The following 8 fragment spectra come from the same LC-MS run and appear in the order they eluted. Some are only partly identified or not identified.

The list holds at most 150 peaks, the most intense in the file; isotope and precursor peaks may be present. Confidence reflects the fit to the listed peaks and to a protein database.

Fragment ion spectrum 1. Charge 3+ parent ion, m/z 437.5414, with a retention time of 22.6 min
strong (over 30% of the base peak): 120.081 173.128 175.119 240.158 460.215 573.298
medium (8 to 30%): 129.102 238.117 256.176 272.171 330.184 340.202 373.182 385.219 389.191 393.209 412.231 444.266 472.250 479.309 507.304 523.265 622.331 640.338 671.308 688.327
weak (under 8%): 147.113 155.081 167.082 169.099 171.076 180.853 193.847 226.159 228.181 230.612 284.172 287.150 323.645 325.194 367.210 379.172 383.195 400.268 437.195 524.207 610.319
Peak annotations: b2-17(2+) (120.081), y1-18 (129.102), y1 (147.113), a2 (228.181), b2 (256.176), y2 (284.172), y5(2+) (287.150), b3-98 (325.194), y3-18 (367.210), y3 (385.219), b4-98 (412.231), y4 (472.250), y5 (573.298), b6-98 (640.338), y6 (688.327)
Top hit: RVS[+79.9663]SLDTSTHK
Probability: 65%
Other possibilities: RVSS[+79.9663]LDTSTHK (confidence 35%)
Same sequence; the site is what is uncertain.

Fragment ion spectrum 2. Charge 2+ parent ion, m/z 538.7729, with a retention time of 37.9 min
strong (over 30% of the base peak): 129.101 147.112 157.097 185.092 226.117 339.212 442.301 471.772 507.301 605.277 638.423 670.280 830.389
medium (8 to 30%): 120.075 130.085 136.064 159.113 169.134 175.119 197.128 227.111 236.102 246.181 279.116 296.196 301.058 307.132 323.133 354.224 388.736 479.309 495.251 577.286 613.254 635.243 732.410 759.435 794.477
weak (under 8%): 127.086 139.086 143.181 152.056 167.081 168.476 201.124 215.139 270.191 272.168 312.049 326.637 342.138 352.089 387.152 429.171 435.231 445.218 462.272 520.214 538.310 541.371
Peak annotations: y1-18 (129.101), y1-17 (130.085), y1 (147.112), a2 (157.097), b2-18 (167.081), b2 (185.092), y2 (246.181), int(VPV) (296.196), int(PSS[+79.9663]) (352.089), y7-98(2+) (354.224), y4 (442.301), y9(2+) (495.251), y5 (541.371), b6 (635.243), y6 (638.423), y8-98 (794.477)
Top hit: SPSS[+79.9663]PVPVVK
Probability: 85%
Other possibilities: SPS[+79.9663]SPVPVVK (confidence 10%)
Same sequence; the site is what is uncertain.

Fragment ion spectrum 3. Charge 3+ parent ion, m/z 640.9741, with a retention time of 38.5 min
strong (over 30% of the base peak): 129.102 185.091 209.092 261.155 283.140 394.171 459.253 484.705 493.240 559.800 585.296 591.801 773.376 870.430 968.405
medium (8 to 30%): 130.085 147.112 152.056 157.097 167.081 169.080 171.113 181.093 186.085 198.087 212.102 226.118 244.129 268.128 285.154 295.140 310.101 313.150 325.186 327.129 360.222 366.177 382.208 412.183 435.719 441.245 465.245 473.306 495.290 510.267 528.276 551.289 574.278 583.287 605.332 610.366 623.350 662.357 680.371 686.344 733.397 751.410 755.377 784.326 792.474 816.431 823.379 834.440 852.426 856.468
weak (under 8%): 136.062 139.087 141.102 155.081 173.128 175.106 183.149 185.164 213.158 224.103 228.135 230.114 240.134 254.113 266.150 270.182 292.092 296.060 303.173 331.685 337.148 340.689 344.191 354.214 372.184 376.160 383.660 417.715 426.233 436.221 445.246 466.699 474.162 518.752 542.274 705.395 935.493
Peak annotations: y1-18 (129.102), y1-17 (130.085), y1 (147.112), int(PG) (155.081), int(PS-28) (157.097), int(PS-18) (167.081), int(IG) (171.113), int(PS) (185.091), int(VI-28) (185.164), b2-17 (209.092), int(GAT-18) (212.102), int(VI) (213.158), b2 (226.118), int(QV) (228.135), int(GAT) (230.114), y2-17 (244.129), y2 (261.155), int(VIG) (270.182), b3 (283.140), int(GQV) (285.154), int(PTN-18) (295.140), int(PTN) (313.150), y3-18 (344.191), int(PGQV) (382.208), y7-18(2+) (383.660), b4-17 (394.171), y9-98(2+) (435.719), y9-98(2+) iso1 (436.221), y4-18 (441.245), y4 (459.253), y9(2+) (484.705), b5-17 (493.240), int(PGQVI) (495.290), b5 (510.267), y5-98 (528.276), y6-98 (585.296), b6 (623.350), b7-18 (662.357), b7 (680.371), y7-98 (686.344), b8-18 (733.397), b8 (751.410), y8-98 (773.376), y7 (784.326), b9-18 (834.440), y9-98 (870.430), b10-18 (935.493), y9 (968.405)
Top hit: QPGQVIGATTPSTGS[+79.9663]PTNK
Probability: 98%

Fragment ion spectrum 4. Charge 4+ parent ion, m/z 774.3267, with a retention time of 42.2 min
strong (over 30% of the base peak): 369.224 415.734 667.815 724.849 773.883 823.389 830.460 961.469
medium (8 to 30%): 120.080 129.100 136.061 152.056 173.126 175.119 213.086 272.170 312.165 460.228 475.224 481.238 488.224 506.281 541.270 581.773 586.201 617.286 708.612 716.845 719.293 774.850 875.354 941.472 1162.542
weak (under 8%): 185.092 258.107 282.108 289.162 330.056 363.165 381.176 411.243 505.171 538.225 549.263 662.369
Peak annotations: y1 (175.119), int(SP) (185.092), int(PD) (213.086), b3 (258.107), y2 (272.170), y3 (369.224), y8(2+) (415.734), y4 (506.281), b6-18 (538.225), y16(3+) (549.263), y11(2+) (581.773), y12(2+) (617.286), y6 (662.369), y13(2+) (667.815), y16(2+) (823.389), y8 (830.460), y11 (1162.542)
Top hit: AGEPNSPDAEEANS[+79.9663]PDVTAGC[+57.0215]DPAGVHPPR
Probability: 45%
Other possibilities: AGEPNS[+79.9663]PDAEEANSPDVTAGC[+57.0215]DPAGVHPPR (confidence 45%)
Same sequence; the site is what is uncertain.

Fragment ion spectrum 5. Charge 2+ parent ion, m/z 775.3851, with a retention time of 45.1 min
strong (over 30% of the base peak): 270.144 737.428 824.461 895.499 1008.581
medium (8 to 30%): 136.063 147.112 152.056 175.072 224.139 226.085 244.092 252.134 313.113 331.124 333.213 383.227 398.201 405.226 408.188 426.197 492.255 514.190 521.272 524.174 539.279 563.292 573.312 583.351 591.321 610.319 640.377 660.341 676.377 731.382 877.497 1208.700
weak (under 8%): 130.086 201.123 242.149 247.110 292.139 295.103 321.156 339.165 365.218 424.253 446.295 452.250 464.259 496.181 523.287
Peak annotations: y1-17 (130.086), y1 (147.112), b2 (175.072), int(SL) (201.123), b3-98 (244.092), int(PGH) (292.139), b4-98 (331.124), y3 (333.213), int(PGHI) (405.226), y4 (446.295), int(PGHIS) (492.255), b5-18 (524.174), y5 (583.351), int(PGHISV) (591.321), y6 (640.377), y7 (737.428), y8 (824.461), y9 (895.499), y10 (1008.581), y12 (1208.700)
Top hit: SSS[+79.9663]SLLASPGHISVK
Probability: 90%

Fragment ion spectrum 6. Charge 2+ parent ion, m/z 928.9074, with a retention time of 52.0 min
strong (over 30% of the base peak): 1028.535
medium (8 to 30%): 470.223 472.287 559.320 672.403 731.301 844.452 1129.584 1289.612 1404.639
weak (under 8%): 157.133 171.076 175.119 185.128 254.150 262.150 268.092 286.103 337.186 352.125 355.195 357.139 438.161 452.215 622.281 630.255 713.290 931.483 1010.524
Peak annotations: a2 (157.133), y1 (175.119), b2 (185.128), b3-98 (254.150), y2 (262.150), b3 (352.125), b4-98 (355.195), int(PSGD) (357.139), b5-98 (470.223), y4 (472.287), y5 (559.320), b6-98 (630.255), y6 (672.403), b7-98 (731.301), y8 (844.452), y9 (931.483), y10-18 (1010.524), y10 (1028.535), y11 (1129.584), y12 (1289.612), y13 (1404.639)
Top hit: ALS[+79.9663]TDC[+57.0215]TPSGDLSPLSR
Probability: 98%

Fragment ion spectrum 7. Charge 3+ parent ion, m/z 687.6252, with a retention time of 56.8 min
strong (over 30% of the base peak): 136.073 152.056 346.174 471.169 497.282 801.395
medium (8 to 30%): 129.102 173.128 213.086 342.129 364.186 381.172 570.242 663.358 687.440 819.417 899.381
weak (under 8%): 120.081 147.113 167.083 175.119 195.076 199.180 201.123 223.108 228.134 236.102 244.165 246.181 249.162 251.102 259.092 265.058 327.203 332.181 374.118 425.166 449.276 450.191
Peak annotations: a2 (173.128), y1 (175.119), b2 (201.123), int(PD) (213.086), int(SY-28) (223.108), int(SY) (251.102), int(EE) (259.092), int(S[+79.9663]P) (265.058), y6-98(2+) (332.181), int(PDE) (342.129), b3-18 (346.174), b3 (364.186), int(DEE) (374.118), y6(2+) (381.172), int(PDEE) (471.169), y4 (497.282), int(PDEEV) (570.242), y6-98 (663.358)
Top hit: ISYIPDEEVSS[+79.9663]PS[+79.9663]PPQR
Probability: 50%
Other possibilities: ISYIPDEEVS[+79.9663]SPS[+79.9663]PPQR (confidence 40%)
Same sequence; the site is what is uncertain.

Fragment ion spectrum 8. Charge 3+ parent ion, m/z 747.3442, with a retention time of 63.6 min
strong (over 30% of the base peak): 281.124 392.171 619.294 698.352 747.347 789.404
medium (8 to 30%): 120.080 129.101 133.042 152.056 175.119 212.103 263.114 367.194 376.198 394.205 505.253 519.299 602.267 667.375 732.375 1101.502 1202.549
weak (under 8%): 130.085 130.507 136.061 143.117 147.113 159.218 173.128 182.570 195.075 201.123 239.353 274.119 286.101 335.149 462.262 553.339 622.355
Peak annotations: imm. C(cam) (133.042), int(SI-28) (173.128), y1 (175.119), b2-17 (195.075), int(SI) (201.123), b2 (212.103), int(LC[+57.0215]) (274.119), b3-18 (281.124), y2 (335.149), y3 (392.171), b4-18 (394.205), y4 (505.253), y5-17 (602.267), y5 (619.294), b7 (667.375), y6 (732.375), parent(3+) (747.347), y7 (789.404), y10-98 (1101.502), y11-98 (1202.549)
Top hit: NPSIVGVLC[+57.0215]TDS[+79.9663]QGLNLGC[+57.0215]R
Probability: 90%
Other possibilities: NPSIVGVLC[+57.0215]T[+79.9663]DSQGLNLGC[+57.0215]R (confidence 5%)
Same sequence; the site is what is uncertain.

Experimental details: Source species: Homo sapiens. Sample details: material: cancer cell line. The enzyme used for digestion was trypsin. MS used: Q Exactive Plus.